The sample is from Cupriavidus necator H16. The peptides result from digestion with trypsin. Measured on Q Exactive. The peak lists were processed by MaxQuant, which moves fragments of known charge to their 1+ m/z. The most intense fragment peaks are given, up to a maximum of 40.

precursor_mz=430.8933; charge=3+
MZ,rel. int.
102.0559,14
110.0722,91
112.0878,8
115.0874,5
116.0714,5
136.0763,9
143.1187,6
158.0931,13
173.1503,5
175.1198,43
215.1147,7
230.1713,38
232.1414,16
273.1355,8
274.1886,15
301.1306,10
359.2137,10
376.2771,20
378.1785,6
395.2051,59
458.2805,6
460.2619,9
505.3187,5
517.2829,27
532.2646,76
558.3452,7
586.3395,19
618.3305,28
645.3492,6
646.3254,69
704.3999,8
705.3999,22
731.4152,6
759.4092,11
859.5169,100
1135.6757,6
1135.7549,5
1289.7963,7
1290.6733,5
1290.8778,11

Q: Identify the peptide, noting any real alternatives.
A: {"[TMT6plex]-ETGEIHYGR": 0.99}

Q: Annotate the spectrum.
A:
| m/z | ion |
|---|---|
| 175.1198 | y1 |
| 232.1414 | y2 |
| 395.2051 | y3 |
| 532.2646 | y4 |
| 645.3492 | y5 |
| 359.2137 | b1 |
| 460.2619 | b2 |
| 517.2829 | b3 |
| 646.3254 | b4 |
| 759.4092 | b5 |
| 158.0931 | y1-NH3 |
| 215.1147 | y2-NH3 |
| 378.1785 | y3-NH3 |
| 618.3305 | a4 |
| 731.4152 | a5 |
| 1290.6733 | prec |
| 273.1355 | internal-HY-CO |
| 301.1306 | internal-HY |
| 102.0559 | E immonium |
| 110.0722 | H immonium |
| 112.0878 | R-NH3 immonium |
| 136.0763 | Y immonium |
| 230.1713 | cleaved tag |

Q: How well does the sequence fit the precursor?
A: The error is +1.1 ppm, given a calculated m/z of 430.8928.

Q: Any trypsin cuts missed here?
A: The peptide contains none.